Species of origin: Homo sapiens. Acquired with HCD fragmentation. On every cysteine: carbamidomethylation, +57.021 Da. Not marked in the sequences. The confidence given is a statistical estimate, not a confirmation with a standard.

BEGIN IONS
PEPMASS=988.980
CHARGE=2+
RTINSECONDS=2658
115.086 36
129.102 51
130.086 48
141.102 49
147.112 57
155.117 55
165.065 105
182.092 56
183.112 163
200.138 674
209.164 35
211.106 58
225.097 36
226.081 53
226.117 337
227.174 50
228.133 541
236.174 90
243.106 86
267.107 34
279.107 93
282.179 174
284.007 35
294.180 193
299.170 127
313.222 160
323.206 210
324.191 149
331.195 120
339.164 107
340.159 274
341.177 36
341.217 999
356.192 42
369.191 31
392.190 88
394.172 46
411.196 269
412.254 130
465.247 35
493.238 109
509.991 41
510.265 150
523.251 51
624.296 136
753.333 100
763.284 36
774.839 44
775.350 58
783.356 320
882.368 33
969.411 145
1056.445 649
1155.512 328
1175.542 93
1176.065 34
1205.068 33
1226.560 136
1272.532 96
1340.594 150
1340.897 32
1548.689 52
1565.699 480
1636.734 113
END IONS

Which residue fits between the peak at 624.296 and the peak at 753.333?
Observed difference: 129.037. Matching residue: glutamate (E). Residue mass: 129.043.

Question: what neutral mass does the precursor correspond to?
The m/z less the proton mass (1.00728), all multiplied by 2, is 1975.945 Da.

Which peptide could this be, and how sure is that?
* NLLAPQNAVSSEETNDFK (very high, 99%)

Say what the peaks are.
{"147.112": "y1", "294.180": "y2", "523.251": "y4", "624.296": "y5", "753.333": "y6", "969.411": "y8", "1056.445": "y9", "1155.512": "y10", "1340.594": "y12", "1565.699": "y14", "783.356": "y14(2+)", "1636.734": "y15", "228.133": "b2", "341.217": "b3", "412.254": "b4", "129.102": "y1-H2O", "130.086": "y1-NH3", "774.839": "y14-NH3(2+)", "211.106": "b2-NH3", "323.206": "b3-H2O", "324.191": "b3-NH3", "200.138": "a2", "313.222": "a3", "226.117": "internal PQ", "227.174": "internal LL", "243.106": "internal QN", "282.179": "internal LAP", "340.159": "internal PQN", "411.196": "internal APQN", "510.265": "internal PQNAV"}

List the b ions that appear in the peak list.
b2, b3 and b4.

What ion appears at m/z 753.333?
m/z 753.333: y6, the last 6 residues (ETNDFK), charge 1+.

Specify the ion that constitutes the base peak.
m/z 341.217: b3, the first 3 residues (NLL), charge 1+.